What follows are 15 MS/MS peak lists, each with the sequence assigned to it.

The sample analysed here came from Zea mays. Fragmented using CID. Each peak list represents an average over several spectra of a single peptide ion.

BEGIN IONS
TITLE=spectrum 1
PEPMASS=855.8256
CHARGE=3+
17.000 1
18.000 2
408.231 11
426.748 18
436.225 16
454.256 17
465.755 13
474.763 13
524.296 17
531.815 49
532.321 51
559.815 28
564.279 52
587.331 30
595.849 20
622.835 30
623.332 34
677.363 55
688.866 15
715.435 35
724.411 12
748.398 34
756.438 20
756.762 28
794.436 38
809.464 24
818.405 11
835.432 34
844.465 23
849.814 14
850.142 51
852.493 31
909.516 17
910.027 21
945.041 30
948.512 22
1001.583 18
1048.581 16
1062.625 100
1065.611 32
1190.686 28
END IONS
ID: ALNHQIASIVASGIQPLHNLTVLR
Certainty: 99%
Elemental formula: C114H193N35O32
Peak annotations:
- y6, 715.435
- y7, 852.493
- y7 2+, 426.748
- y9, 1062.625
- y9 2+, 531.815
- y10, 1190.686
- y10 2+, 595.849
- y13 2+, 724.411
- y15 2+, 809.464
- y17 2+, 909.516
- y18 2+, 945.041
- y19 2+, 1001.583
- y20 2+, 1065.611
- y21 3+, 756.438
- y22 3+, 794.436
- b4, 436.225
- b5, 564.279
- b6, 677.363
- b7, 748.398
- b8, 835.432
- b9, 948.512
- b9 2+, 474.763
- b10 2+, 524.296
- b11 2+, 559.815
- y10-NH3 2+, 587.331
- b8-NH3, 818.405
- b9-H2O 2+, 465.755
- b13-H2O 2+, 622.835
- b13-NH3 2+, 623.332
- a4, 408.231
- precursor-H2O 3+, 849.814
- precursor-NH3 3+, 850.142
- y9 2+ iso1, 532.321
- y21 3+ iso1, 756.762
- y17 2+ iso1, 910.027

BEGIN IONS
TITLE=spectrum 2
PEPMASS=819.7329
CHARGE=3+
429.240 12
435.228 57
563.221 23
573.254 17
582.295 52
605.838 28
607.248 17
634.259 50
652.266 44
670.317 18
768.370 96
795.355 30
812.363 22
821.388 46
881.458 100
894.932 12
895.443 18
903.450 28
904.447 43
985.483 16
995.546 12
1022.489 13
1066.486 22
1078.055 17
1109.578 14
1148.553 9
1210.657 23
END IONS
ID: AC(cam)VASYPC(cam)VVQNNILWFYPR
Certainty: 90%
Elemental formula: C113H165N29O29S2
Peak annotations:
- y3, 435.228
- y4, 582.295
- y5, 768.370
- y6, 881.458
- y14 2+, 903.450
- b6, 652.266
- y14-NH3 2+, 894.932
- b6-H2O, 634.259
- y14-NH3 2+ iso1, 895.443

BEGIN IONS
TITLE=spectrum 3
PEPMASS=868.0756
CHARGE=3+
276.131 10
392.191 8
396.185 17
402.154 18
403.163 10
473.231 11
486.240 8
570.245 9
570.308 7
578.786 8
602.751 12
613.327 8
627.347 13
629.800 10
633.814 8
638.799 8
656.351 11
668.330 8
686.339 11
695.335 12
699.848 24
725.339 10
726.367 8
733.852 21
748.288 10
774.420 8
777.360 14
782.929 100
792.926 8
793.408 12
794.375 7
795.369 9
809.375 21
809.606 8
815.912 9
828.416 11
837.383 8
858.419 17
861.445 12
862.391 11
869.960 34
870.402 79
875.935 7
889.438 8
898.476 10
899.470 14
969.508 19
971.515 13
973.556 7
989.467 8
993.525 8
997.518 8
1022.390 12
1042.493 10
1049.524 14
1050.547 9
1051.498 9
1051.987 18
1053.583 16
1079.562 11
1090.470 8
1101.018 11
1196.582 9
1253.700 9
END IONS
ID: ASAN(deam)GVDMSDAIASN(deam)GAVAGDVLHVMK
Certainty: 90%
Elemental formula: C107H176N30O41S2
Peak annotations:
- y5, 627.347
- y8, 898.476
- y9, 969.508
- y11 2+, 570.308
- y14 2+, 699.848
- y21 2+, 1051.498
- y22 2+, 1101.018
- b5, 402.154
- y10-H2O, 1050.547
- y15-H2O 2+, 726.367
- y18-H2O 2+, 875.935
- y21-H2O 2+, 1042.493
- precursor-NH3 3+, 862.391
- internal-GVDM, 403.163
- y21 2+ iso1, 1051.987

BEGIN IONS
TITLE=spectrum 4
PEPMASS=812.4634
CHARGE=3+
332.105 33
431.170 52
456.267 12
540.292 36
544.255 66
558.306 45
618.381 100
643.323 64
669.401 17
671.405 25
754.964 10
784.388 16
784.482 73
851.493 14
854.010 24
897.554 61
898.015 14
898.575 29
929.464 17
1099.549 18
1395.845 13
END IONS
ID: DSEVIVSAGAIGTPQLLLLSGIGPK
Certainty: 90%
Elemental formula: C109H187N27O35
Peak annotations:
- y7, 671.405
- y8, 784.482
- y9, 897.554
- y12 2+, 618.381
- b3, 332.105
- b4, 431.170
- b5, 544.255
- b6, 643.323
- b12, 1099.549

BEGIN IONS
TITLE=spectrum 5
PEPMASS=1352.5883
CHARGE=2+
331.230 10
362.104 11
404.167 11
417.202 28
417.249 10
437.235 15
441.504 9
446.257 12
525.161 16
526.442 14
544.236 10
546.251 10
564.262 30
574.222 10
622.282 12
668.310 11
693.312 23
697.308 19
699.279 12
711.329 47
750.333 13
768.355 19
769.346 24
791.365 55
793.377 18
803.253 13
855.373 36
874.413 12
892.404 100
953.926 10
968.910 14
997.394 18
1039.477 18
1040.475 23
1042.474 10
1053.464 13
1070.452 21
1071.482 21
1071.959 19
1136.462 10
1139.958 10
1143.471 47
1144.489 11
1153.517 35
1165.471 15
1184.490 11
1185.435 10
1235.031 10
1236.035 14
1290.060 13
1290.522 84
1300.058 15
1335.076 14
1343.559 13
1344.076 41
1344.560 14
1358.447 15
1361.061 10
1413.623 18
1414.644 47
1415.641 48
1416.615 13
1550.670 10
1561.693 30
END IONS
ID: AYTVEFGSC(cam)QFPYN(deam)FTGC(cam)QDLAK
Certainty: 98%
Elemental formula: C121H170N28O39S2
Organism: Zea mays
Peak annotations:
- y3, 331.230
- y4, 446.257
- y7, 791.365
- y8, 892.404
- y9, 1039.477
- y12, 1414.644
- y13, 1561.693
- y16 2+, 968.910
- y17 2+, 997.394
- b5, 564.262
- b6, 711.329
- b7, 768.355
- b8, 855.373
- b10, 1143.471
- b11, 1290.522
- b13, 1550.670
- y8-H2O, 874.413
- b4-H2O, 417.202
- b5-H2O, 546.251
- b6-H2O, 693.312
- b7-H2O, 750.333
- precursor-H2O 2+, 1343.559
- precursor-NH3 2+, 1344.076
- y9 iso1, 1040.475
- b10 iso1, 1144.489
- precursor-NH3 2+ iso1, 1344.560
- y12 iso1, 1415.641

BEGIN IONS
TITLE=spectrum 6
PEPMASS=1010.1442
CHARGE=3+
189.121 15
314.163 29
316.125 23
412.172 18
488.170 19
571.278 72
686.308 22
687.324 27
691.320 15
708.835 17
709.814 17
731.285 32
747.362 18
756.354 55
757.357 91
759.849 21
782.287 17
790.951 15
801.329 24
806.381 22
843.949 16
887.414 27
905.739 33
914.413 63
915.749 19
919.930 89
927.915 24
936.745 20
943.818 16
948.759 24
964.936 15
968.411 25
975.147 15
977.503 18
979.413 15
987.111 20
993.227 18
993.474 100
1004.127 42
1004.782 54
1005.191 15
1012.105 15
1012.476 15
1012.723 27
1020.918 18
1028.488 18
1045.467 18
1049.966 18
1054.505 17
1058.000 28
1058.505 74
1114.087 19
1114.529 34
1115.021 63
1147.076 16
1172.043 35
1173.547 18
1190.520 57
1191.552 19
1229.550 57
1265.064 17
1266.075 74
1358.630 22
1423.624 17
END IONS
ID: ALEWADDLEFPMVPTGGLLGDGDAM(ox)VHR
Certainty: 90%
Elemental formula: C133H202N34O43S2
Peak annotations:
- y15 2+, 756.354
- y18 2+, 919.930
- y19 2+, 993.474
- y20 2+, 1058.000
- y21 2+, 1114.529
- y22 2+, 1172.043
- y23 2+, 1229.550
- y24 2+, 1265.064
- y25 3+, 905.739
- y26 3+, 948.759
- b3, 314.163
- b5, 571.278
- b6, 686.308
- b7, 801.329
- b8, 914.413
- b10, 1190.520
- y15-H2O 2+, 747.362
- precursor-H2O 3+, 1004.127
- internal-WADD, 488.170
- y21 2+ iso1, 1115.021

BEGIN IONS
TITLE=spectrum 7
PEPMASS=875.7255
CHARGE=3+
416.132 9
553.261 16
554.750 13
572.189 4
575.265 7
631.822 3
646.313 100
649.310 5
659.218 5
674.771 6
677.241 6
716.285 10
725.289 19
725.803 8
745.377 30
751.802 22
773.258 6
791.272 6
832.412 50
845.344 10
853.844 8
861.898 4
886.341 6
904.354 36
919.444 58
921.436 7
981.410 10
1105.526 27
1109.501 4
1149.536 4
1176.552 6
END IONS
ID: DDGQSSSNISLDETAWSSVPLC(cam)EK
Certainty: 90%
Elemental formula: C108H169N29O45S
Peak annotations:
- y5, 646.313
- y6, 745.377
- y7, 832.412
- y8, 919.444
- y9, 1105.526
- y9 2+, 553.261
- y10, 1176.552
- b4, 416.132
- b7, 677.241
- b8, 791.272
- b9, 904.354
- b6-H2O, 572.189
- b7-H2O, 659.218
- b8-H2O, 773.258
- b9-H2O, 886.341

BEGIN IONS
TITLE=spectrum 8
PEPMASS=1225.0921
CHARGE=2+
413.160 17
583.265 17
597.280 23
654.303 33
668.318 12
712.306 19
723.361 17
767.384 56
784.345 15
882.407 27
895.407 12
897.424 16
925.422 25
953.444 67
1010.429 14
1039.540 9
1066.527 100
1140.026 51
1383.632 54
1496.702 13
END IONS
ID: AVPDAEAIDALPYIDGDYGDAAVK
Certainty: 90%
Elemental formula: C109H165N25O39
Peak annotations:
- y7, 723.361
- y9, 895.407
- y10, 1010.429
- y13, 1383.632
- y14, 1496.702
- y22 2+, 1140.026
- b6, 583.265
- b7, 654.303
- b8, 767.384
- b9, 882.407
- b10, 953.444
- b11, 1066.527
- y18-NH3 2+, 925.422
- internal-PDAE, 413.160
- internal-PDAEAI, 597.280

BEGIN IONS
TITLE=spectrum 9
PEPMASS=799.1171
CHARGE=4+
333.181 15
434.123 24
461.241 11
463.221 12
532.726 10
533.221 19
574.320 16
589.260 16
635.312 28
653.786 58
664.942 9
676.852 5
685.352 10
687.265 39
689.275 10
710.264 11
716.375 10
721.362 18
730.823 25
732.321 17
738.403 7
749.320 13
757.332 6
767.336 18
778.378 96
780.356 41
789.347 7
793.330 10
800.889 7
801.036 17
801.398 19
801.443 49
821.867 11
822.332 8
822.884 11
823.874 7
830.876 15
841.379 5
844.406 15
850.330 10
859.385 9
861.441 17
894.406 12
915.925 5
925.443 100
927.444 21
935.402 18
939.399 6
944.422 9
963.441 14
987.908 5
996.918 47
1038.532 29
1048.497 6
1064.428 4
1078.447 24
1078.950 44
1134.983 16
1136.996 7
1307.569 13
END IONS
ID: DRPAGHDWELEPGVTC(cam)GDYLFGM(ox)LQGTR
Certainty: 99%
Elemental formula: C138H205N39O45S2
Peak annotations:
- y3, 333.181
- y4, 461.241
- y5, 574.320
- y6, 721.362
- y7, 778.378
- y8, 925.443
- y8 2+, 463.221
- y9, 1038.532
- y13 2+, 767.336
- y17 2+, 944.422
- b7, 749.320
- b8, 935.402
- b9, 1064.428
- b9 2+, 532.726
- b10 2+, 589.260
- b11 2+, 653.786
- b13 2+, 730.823
- b14 2+, 780.356
- b15 2+, 830.876
- b17 2+, 939.399
- b18 2+, 996.918
- b18 3+, 664.942
- b19 2+, 1078.447
- b20 2+, 1134.983
- y8-CH4SO, 861.441
- b15-H2O 2+, 821.867
- b18-H2O 2+, 987.908
- internal-TC(cam)GD, 434.123
- b19 2+ iso1, 1078.950

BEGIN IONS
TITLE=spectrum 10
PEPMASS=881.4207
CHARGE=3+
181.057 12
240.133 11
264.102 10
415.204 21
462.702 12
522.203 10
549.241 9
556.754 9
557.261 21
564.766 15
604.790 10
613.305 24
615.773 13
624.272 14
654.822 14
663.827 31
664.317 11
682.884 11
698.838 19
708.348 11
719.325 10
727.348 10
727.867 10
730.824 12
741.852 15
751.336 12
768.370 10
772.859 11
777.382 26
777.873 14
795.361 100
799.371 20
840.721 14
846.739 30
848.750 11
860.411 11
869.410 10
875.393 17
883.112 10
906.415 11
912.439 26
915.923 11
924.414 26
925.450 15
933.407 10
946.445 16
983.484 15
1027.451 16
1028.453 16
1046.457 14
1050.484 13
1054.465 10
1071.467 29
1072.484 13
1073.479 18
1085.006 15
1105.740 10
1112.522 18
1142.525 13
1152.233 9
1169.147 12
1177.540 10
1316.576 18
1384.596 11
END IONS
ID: AFHEQLSVAEITSSAFEPASM(ox)M(ox)VK
Certainty: 90%
Elemental formula: C115H180N28O39S2
Organism: Zea mays
Peak annotations:
- y7, 795.361
- y8, 924.414
- y8 2+, 462.702
- y9, 1071.467
- y10, 1142.525
- y12, 1316.576
- b8, 912.439
- b9, 983.484
- b10, 1112.522
- b10 2+, 556.754
- b11 2+, 613.305
- b12 2+, 663.827
- y8-CH4SO, 860.411
- y8-H2O, 906.415
- y9-NH3, 1054.465
- b6-H2O, 708.348
- b11-NH3 2+, 604.790
- b12-H2O 2+, 654.822
- b13-NH3 2+, 698.838
- b14-H2O 2+, 741.852
- b15-NH3 2+, 777.873
- b17-NH3 2+, 915.923
- precursor-H2O 3+, 875.393
- y9 iso1, 1072.484

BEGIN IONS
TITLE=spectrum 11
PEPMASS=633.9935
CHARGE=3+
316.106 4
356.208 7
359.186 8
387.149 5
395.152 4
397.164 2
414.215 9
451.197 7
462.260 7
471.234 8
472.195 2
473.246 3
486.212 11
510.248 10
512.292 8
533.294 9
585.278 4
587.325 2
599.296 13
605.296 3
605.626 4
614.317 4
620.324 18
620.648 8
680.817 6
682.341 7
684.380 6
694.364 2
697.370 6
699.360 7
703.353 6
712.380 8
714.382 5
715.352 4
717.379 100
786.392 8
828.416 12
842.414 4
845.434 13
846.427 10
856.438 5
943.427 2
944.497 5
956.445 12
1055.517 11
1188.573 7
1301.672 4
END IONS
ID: AEGEVILEDVQPSAVSTR
Certainty: 99%
Elemental formula: C80H134N22O31
Peak annotations:
- y4, 462.260
- y5, 533.294
- y6, 620.324
- y7, 717.379
- y7 2+, 359.186
- y8, 845.434
- y9, 944.497
- y11, 1188.573
- y12, 1301.672
- b4, 387.149
- b5, 486.212
- b6, 599.296
- b7, 712.380
- b9, 956.445
- b10, 1055.517
- y7-H2O, 699.360
- y8-NH3, 828.416
- y8-H2O 2+, 414.215
- b7-H2O, 694.364
- a7, 684.380
- internal-EGE, 316.106
- internal-ILE, 356.208
- internal-ILED, 471.234
- internal-EDVQ, 472.195
- y8 iso1, 846.427

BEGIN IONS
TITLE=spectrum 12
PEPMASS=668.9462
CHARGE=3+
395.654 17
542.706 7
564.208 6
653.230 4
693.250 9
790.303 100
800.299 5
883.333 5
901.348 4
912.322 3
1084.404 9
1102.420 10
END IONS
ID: ATSYDDFTNSLPENDC(cam)R
Certainty: 90%
Elemental formula: C82H121N23O34S
Organism: Zea mays
Peak annotations:
- y4, 564.208
- y5, 693.250
- y6, 790.303
- y6 2+, 395.654
- b6, 653.230
- b7, 800.299
- b8, 901.348
- b10, 1102.420
- b8-H2O, 883.333
- b10-H2O, 1084.404

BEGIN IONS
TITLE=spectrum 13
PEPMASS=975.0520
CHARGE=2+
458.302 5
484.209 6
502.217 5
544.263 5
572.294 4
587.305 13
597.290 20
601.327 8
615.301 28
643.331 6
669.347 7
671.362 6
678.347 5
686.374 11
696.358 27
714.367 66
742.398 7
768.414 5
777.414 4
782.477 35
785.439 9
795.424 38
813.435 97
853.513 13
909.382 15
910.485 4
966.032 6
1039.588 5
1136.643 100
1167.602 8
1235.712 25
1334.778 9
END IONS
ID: AAGTGSGLVVPWAPQVAVLR
Certainty: 90%
Elemental formula: C89H145N25O24
Organism: Zea mays
Peak annotations:
- y4, 458.302
- y7, 782.477
- y8, 853.513
- y9, 1039.588
- y10, 1136.643
- y11, 1235.712
- y12, 1334.778
- b7, 502.217
- b8, 615.301
- b9, 714.367
- b10, 813.435
- b11, 910.485
- b13, 1167.602
- b7-H2O, 484.209
- b8-H2O, 597.290
- b9-H2O, 696.358
- b10-H2O, 795.424
- a8, 587.305
- a9, 686.374
- a10, 785.439
- precursor-H2O 2+, 966.032

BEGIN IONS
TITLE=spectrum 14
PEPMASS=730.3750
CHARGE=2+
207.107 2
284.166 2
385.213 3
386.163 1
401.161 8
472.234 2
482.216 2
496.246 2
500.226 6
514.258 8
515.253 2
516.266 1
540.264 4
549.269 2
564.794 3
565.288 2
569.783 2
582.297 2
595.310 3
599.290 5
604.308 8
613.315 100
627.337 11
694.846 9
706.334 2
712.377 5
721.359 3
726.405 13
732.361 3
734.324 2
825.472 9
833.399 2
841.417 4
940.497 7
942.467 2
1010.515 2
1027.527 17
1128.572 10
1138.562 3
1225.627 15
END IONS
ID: AYPTSDVVIETHK
Certainty: 99%
Elemental formula: C65H102N16O22
Peak annotations:
- y2, 284.166
- y3, 385.213
- y4, 514.258
- y5, 627.337
- y6, 726.405
- y7, 825.472
- y8, 940.497
- y9, 1027.527
- y10, 1128.572
- y10 2+, 564.794
- y11, 1225.627
- y11 2+, 613.315
- y12 2+, 694.846
- b7, 734.324
- b8, 833.399
- y4-H2O, 496.246
- y11-H2O 2+, 604.308
- a2, 207.107
- a7, 706.334
- precursor-H2O 2+, 721.359
- internal-PTSD, 401.161
- internal-PTSDV, 500.226
- internal-PTSDVV, 599.290
- y4 iso1, 515.253
- y10 2+ iso1, 565.288

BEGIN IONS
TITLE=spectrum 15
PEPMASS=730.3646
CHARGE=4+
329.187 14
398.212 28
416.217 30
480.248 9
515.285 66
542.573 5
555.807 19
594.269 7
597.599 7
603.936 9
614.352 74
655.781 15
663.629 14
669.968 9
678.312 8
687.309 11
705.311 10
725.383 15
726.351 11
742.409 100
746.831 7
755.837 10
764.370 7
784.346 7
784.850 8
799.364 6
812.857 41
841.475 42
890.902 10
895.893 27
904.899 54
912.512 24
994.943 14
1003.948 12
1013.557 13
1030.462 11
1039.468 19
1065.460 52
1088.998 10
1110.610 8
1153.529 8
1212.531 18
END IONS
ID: ASAHLHFYMHDVTGGPSPTAVQVVSGPR
Certainty: 99%
Elemental formula: C129H196N38O38S
Peak annotations:
- y3, 329.187
- y4, 416.217
- y5, 515.285
- y6, 614.352
- y7, 742.409
- y8, 841.475
- y9, 912.512
- y10, 1013.557
- y11, 1110.610
- y11 2+, 555.807
- b5, 480.248
- b7, 764.370
- b11 2+, 655.781
- b12 2+, 705.311
- b13 2+, 755.837
- b14 2+, 784.346
- b15 2+, 812.857
- b17 2+, 904.899
- b19 2+, 1003.948
- b20 2+, 1039.468
- b21 2+, 1088.998
- y4-H2O, 398.212
- y7-NH3, 725.383
- b13-H2O 2+, 746.831
- b17-H2O 2+, 895.893
- b19-H2O 2+, 994.943
- b20-H2O 2+, 1030.462
- b14 2+ iso1, 784.850